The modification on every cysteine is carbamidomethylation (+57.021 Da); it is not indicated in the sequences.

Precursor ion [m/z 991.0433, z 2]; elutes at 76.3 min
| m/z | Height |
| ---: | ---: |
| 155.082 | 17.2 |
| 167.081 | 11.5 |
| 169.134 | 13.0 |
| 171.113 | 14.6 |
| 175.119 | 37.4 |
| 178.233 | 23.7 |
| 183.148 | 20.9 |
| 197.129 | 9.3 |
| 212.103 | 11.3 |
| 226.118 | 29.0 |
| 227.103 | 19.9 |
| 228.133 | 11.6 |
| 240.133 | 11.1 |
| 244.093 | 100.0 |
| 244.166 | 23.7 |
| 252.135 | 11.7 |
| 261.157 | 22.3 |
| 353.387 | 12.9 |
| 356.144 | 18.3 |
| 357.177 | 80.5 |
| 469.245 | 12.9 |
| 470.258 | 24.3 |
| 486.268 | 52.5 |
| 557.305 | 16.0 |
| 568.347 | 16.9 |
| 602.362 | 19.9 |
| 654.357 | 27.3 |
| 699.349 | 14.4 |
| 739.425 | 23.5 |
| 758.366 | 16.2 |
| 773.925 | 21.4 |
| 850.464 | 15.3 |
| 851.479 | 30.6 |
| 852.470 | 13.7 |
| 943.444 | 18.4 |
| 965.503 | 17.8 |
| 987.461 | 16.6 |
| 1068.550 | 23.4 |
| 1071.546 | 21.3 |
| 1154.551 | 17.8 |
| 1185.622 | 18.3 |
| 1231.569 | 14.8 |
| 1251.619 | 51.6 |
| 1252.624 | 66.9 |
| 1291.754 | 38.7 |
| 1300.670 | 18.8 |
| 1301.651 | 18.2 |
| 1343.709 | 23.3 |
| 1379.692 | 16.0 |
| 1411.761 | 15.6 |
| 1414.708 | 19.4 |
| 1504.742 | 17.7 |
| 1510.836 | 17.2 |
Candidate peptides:
#1 DQLIVNLLKEEQAPQNK as its M+1 isotope, good
Explained intensity: 30% | Bonds covered: 9 of 16 | Order not fixed by the main ion series: D1-Q2, N6-L8, E10-Q12, P14-Q15, N16-K17
Identified fragments: b2 = 244.09, y2 = 261.16, b3 = 357.18, y4-NH3 = 469.25, b4 = 470.26, y4 = 486.27, y5 = 557.31, y8 = 943.44, y9 = 1071.55, y12 = 1411.76, y13 = 1510.84

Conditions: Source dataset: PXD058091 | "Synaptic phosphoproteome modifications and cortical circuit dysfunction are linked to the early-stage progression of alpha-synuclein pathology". Source species: Mus musculus. Sample conditions: strain: C57; material: sensorimotor cortex homogenate; treatment: monomeric alpha-synuclein (control); time: 3 months post-injection; extract: phosphopeptide enrichment (PolyMAC). Protein cleavage by trypsin. Instrument = Orbitrap Fusion Lumos; fragmentation = HCD.